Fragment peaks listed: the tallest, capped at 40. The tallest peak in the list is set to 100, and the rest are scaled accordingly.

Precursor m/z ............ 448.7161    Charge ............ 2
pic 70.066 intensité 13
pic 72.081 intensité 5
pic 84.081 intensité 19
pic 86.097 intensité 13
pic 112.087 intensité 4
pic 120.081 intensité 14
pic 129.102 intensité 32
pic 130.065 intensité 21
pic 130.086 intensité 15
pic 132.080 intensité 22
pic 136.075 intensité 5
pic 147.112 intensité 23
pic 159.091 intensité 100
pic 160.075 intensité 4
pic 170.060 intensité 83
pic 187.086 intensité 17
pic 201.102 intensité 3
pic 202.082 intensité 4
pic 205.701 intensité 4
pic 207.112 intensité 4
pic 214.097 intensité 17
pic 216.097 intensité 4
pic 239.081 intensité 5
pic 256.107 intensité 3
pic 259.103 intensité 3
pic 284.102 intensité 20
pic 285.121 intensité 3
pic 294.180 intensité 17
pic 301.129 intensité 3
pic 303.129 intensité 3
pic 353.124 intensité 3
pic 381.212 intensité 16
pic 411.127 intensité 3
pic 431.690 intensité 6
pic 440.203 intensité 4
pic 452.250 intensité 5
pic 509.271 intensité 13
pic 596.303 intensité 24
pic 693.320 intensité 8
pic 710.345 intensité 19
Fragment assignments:
- y1 +K, 147.112
- y2 +F, 294.180
- y3 +S, 381.212
- y4 +A, 452.250
- y5 +G, 509.271
- y6 +S, 596.303
- y7 +N, 710.345
- b2 +WN, 301.129
- y1-H2O, 129.102
- y1-NH3, 130.086
- y7-NH3, 693.320
- b2-NH3, 284.102
- p-NH3²⁺, 440.203
- int. NS, 202.082
- int. SGA, 216.097
- int. NSG, 259.103
- int. SGAS, 303.129
- Imm-K-NH3, 84.081
- Imm-F, 120.081
- Imm-W, 159.091
Peptide: WNSGASFK
Confidence: very high
Formula: C41H57N11O12 | Calculated monoisotopic mass: 895.4188 Da | Error: -1.3 ppm | Residues whose order the peaks leave open: none

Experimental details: Species sampled: Mus musculus. Heart lysates in RIPA buffer immunoprecipitated with anti-DBT, anti-MCCA or IgG on protein G beads; tryptic peptides analysed label-free by nanoLC C18 on Q Exactive HF, positive ESI, data-dependent acquisition. Sample details: genotype: wild type; treatment: IgG control pull-down. Digest: trypsin. Precursor fragmentation: HCD.